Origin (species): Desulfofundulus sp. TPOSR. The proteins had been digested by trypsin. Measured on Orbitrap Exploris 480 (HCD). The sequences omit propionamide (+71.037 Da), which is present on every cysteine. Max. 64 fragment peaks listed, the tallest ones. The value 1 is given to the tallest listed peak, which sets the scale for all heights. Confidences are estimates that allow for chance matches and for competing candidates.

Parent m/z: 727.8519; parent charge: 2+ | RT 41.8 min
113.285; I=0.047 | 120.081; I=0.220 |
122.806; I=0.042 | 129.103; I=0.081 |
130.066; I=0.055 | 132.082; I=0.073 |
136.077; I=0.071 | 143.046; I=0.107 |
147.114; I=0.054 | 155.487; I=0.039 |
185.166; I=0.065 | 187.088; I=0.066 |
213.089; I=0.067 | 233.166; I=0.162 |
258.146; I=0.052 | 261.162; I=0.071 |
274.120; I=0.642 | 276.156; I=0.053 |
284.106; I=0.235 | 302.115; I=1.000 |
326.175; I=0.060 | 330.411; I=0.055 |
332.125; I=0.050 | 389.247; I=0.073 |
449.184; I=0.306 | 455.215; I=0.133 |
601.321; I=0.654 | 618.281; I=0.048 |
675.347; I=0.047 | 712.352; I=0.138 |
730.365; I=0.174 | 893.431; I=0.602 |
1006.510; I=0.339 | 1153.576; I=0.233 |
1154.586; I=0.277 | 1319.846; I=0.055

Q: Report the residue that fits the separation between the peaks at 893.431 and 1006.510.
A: A gap of 113.079 fits leucine or isoleucine (L/I), residue mass 113.084.

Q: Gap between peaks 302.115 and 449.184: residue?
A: Here the gap is 147.069, a match for phenylalanine (F) with its residue mass of 147.068.

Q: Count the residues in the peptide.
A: Number of residues: 11.

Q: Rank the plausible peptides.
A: DWFIYEPDLEK (0.99)

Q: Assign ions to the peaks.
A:
Imm-F	120.081
y1-H2O	129.103
Imm-Y	136.077
y1	147.114
internal PD	213.089
internal FI-CO	233.166
y2-H2O	258.146
internal FI	261.162
a2	274.120
y2	276.156
b2-H2O	284.106
b2	302.115
internal PDL	326.175
b3	449.184
internal EPDL	455.215
y5	601.321
y6-H2O	712.352
y6	730.365
y7	893.431
y8	1006.510
y9	1153.576
y9 isotope	1154.586